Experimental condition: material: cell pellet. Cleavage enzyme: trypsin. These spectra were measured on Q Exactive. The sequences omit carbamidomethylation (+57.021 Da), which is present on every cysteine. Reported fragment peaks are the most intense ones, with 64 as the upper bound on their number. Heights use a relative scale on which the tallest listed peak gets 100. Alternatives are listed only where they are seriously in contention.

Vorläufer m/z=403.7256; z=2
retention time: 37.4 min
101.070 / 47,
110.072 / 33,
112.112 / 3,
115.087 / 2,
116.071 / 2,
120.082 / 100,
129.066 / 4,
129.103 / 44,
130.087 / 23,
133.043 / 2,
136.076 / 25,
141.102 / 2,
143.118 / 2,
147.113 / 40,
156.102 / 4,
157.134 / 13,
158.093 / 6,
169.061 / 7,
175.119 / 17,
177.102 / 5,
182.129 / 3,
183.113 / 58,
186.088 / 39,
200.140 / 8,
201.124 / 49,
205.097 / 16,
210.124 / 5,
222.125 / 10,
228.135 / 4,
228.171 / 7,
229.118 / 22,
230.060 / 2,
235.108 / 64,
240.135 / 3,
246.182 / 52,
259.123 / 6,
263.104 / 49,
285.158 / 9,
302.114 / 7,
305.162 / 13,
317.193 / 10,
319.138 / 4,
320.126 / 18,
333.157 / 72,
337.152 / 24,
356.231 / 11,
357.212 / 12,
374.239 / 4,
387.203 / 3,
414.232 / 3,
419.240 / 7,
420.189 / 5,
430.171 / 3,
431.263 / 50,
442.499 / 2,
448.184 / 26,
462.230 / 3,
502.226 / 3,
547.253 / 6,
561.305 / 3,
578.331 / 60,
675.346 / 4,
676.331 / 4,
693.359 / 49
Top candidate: LDFGQVK
Confidence: high
Modifications: none | Formula: C37H59N9O11 | Theoretical neutral mass: 805.4334 Da | Error: +4.0 ppm | Explained intensity: 59% | Bond coverage: 6 of 6 | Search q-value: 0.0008 | From protein: DUF2715 domain-containing protein (FUT82_09755, A0A0B7GY70) | Residues: 160-166
Ions assigned: 101.070 is Q immonium, 120.082 is F immonium, 129.103 is y1-18, 130.087 is y1-17, 147.113 is y1, 201.124 is a2, 228.171 is y2-18, 229.118 is b2, 246.182 is y2, 285.158 is int GQV, 320.126 is int DFG, 333.157 is int FGQ, 356.231 is y3-18, 357.212 is y3-17, 374.239 is y3, 414.232 is y4-17, 431.263 is y4, 448.184 is int DFGQ, 561.305 is y5-17, 578.331 is y5, 675.346 is y6-18, 676.331 is y6-17, 693.359 is y6